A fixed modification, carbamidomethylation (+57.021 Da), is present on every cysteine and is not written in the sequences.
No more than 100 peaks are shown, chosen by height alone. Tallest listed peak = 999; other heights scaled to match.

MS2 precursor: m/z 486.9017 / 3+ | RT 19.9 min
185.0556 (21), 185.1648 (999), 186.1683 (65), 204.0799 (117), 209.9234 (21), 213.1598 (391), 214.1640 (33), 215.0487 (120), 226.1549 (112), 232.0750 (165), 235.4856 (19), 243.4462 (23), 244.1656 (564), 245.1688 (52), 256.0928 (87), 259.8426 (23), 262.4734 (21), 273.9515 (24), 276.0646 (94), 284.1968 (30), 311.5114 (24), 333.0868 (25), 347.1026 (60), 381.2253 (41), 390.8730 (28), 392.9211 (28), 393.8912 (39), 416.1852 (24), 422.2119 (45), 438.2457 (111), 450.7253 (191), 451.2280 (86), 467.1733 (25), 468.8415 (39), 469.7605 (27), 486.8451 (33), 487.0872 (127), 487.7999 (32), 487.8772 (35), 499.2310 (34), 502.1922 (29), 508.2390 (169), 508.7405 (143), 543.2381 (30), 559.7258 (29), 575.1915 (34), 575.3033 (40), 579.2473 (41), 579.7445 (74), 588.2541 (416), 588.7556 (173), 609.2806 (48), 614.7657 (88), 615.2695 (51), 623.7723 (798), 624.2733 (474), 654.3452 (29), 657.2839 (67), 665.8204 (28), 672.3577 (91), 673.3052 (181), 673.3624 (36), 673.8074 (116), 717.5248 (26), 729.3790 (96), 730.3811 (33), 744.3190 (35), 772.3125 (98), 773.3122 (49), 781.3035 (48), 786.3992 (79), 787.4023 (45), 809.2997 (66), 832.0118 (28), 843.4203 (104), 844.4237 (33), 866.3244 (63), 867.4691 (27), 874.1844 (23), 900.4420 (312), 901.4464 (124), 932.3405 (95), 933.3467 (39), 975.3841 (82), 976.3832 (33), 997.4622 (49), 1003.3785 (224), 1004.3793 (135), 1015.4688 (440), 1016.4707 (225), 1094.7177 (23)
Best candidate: IVACDGGGGPHGHPK
Estimated confidence: 0.99
Mods: only the fixed ones | Elemental formula: C61H95N21O19S | Precursor error: -0.1 ppm | Share of listed intensity explained: 75% | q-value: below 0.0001 | From protein: NADH-ubiquinone oxidoreductase-like protein (CTHT_0026400, G0S6J1) | Protein positions: 114-128 | Protein's organism: Chaetomium thermophilum | Precursor neutral mass: 1457.683 Da | Order not fixed by the main ion series: I1-V2, P14-K15
Fragment matches: 185.1648 a2, 186.1683 a2 M+1, 204.0799 int(AC-CO), 213.1598 b2, 214.1640 b2 M+1, 226.1549 y2-H2O, 232.0750 int(AC), 244.1656 y2, 245.1688 y2 M+1, 276.0646 int(CD), 284.1968 b3, 333.0868 int(CDG), 347.1026 int(ACD), 381.2253 y3, 416.1852 y13+++, 422.2119 y9++, 438.2457 y4, 450.7253 y10++, 451.2280 y10++ M+1, 499.2310 y11-H2O++, 508.2390 y11++, 508.7405 y11++ M+1, 575.3033 y5, 579.2473 y12-H2O++, 579.7445 y12-NH3++, 588.2541 y12++, 588.7556 y12++ M+1, 614.7657 y13-H2O++, 615.2695 y13-H2O++ M+1, 623.7723 y13++, 624.2733 y13++ M+1, 672.3577 y6, 673.3624 y6 M+1, 729.3790 y7, 730.3811 y7 M+1, 786.3992 y8, 787.4023 y8 M+1, 843.4203 y9, 844.4237 y9 M+1, 900.4420 y10, 901.4464 y10 M+1, 997.4622 y11-H2O, 1015.4688 y11, 1016.4707 y11 M+1

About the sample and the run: In terms of species, the sample is from Thermochaetoides thermophila. Mitochondrial complex I was purified from the thermophilic fungus Chaetomium thermophilum for a cryo-EM structure study. A single proteomic run checks the protein composition of the purified complex. Sample conditions: material: purified mitochondrial complex I. The proteins had been digested by trypsin. Mass spectrometer Orbitrap Fusion Lumos, fragmentation HCD.